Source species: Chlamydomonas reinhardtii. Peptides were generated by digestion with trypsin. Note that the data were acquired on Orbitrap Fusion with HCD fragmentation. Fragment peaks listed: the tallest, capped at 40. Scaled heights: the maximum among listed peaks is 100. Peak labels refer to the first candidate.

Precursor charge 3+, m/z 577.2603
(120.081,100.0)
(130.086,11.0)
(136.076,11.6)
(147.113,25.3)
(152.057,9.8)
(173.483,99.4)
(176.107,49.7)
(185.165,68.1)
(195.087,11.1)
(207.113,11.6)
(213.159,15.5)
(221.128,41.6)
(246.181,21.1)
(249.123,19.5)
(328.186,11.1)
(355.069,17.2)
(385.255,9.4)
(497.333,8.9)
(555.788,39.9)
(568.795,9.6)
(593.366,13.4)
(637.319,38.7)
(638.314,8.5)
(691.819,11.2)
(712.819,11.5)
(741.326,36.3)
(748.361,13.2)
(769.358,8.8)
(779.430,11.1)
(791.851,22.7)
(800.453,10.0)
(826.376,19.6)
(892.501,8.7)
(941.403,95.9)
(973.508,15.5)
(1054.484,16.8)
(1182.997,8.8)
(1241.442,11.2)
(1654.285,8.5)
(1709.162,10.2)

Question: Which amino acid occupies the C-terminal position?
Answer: K, that is, lysine.

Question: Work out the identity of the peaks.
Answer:
147.113	y(1)
246.181	y(2)
593.366	y(5)
779.430	y(7)
973.508	y(9)
555.788	y(10)++
637.319	y(11)++
712.819	y(12)++
741.326	y(13)++
791.851	y(14)++
249.123	b(2)
130.086	y(1)-NH3
221.128	a(2)
185.165	internal LV-CO
195.087	internal HG
213.159	internal LV
120.081	imm F
136.076	imm Y

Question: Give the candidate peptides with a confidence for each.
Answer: FTGC(+47.98)YHGHADSFLVK [0.90]

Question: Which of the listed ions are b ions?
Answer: b2.

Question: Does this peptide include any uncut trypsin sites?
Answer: Missed sites: 0.